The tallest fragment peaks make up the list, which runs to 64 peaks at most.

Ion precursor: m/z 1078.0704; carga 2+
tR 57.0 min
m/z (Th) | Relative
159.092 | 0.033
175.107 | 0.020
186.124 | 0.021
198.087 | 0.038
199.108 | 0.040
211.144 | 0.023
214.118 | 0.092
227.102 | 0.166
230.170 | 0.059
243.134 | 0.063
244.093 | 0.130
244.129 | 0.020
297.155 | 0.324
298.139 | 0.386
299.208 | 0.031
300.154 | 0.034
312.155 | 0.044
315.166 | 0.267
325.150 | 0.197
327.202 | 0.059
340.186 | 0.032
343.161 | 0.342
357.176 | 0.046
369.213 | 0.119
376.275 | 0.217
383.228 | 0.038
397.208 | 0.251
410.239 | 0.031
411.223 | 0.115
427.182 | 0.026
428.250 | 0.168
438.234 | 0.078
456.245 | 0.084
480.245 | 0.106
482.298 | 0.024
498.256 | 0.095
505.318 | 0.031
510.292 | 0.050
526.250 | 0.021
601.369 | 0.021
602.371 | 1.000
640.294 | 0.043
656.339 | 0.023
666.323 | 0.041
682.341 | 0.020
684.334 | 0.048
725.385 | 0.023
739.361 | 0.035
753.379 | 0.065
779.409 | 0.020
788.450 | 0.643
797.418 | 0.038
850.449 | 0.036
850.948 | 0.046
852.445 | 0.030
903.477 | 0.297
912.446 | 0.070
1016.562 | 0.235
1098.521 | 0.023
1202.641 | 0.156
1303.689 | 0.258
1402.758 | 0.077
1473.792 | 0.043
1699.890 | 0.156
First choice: EGGVLPEAVTWLDWPEK[TMT6plex]
ID confidence: near certain
PTMs: a TMT 6/10/11-plex tag on K17 | Elemental formula: C98[13C]4H152N21[15N]O29 | Precursor error: +2.9 ppm | Bond coverage: 13 of 16 | Neutral mass: 2154.126 Da | Residues the ladder does not order: E1-G3, P6-E7
Annotation:
159.092: imm. W
199.108: int PE-CO
211.144: int LP
214.118: int GGV
227.102: int PE
230.170: cleaved tag
244.093: b3+
298.139: int PEA
300.154: int EAV
315.166: a4+
325.150: b4-H2O+
327.202: int GGVL
340.186: int LPE
343.161: b4+
376.275: y1+
397.208: int PEAV
411.223: int LPEA
428.250: a5+
438.234: b5-H2O+
456.245: b5+
498.256: int PEAVT
505.318: y2+
602.371: y3+
682.341: b7+
684.334: int PEAVTW
725.385: a8+
753.379: b8+
788.450: y4+
850.449: y12++
850.948: y12++ isotope
852.445: b9+
903.477: y5+
1016.562: y6+
1202.641: y7+
1303.689: y8+
1402.758: y9+
1473.792: y10+
1699.890: y12+

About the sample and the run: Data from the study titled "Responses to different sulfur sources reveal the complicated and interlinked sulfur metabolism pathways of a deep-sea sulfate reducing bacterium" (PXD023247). Sample: Oceanidesulfovibrio marinus. The sample: run type: fraction series; strain: CS1; material: cells. The peptides result from digestion with trypsin. How were the spectra acquired? On Q Exactive Plus, using HCD.